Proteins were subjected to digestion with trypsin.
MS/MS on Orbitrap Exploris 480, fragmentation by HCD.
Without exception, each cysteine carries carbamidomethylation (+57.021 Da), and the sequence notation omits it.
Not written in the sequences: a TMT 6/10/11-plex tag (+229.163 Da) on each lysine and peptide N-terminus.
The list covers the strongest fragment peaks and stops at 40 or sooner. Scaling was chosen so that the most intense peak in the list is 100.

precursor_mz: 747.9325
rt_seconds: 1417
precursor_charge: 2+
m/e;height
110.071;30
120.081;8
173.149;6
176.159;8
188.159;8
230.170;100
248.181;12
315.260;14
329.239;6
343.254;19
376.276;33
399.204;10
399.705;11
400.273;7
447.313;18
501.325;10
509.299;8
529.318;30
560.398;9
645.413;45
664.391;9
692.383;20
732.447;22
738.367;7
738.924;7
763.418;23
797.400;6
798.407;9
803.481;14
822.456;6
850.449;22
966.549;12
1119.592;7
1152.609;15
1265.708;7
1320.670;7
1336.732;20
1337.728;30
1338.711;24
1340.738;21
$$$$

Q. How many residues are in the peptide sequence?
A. 10 residues long.

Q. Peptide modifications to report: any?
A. Yes: deamidation on Q3.

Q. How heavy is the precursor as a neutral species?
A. From (m/z − 1.00728) × 2 we get 1493.850 Da.

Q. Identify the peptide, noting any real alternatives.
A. LGQ[Deamidated]YASPTAK (confident)

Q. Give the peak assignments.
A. 376.276 -> y1, 447.313 -> y2, 645.413 -> y4, 732.447 -> y5, 803.481 -> y6, 966.549 -> y7, 1152.609 -> y9, 343.254 -> b1, 400.273 -> b2, 529.318 -> b3, 692.383 -> b4, 763.418 -> b5, 850.449 -> b6, 1119.592 -> b9, 315.260 -> a1, 501.325 -> a3, 822.456 -> a6, 738.924 -> p-H2O 2+, 230.170 -> tag ion

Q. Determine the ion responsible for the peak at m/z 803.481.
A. m/z 803.481, ion y6, the last 6 residues (ASPTAK), charge 1+.

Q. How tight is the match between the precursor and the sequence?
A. The error is +0.6 ppm, given a calculated m/z of 747.9320.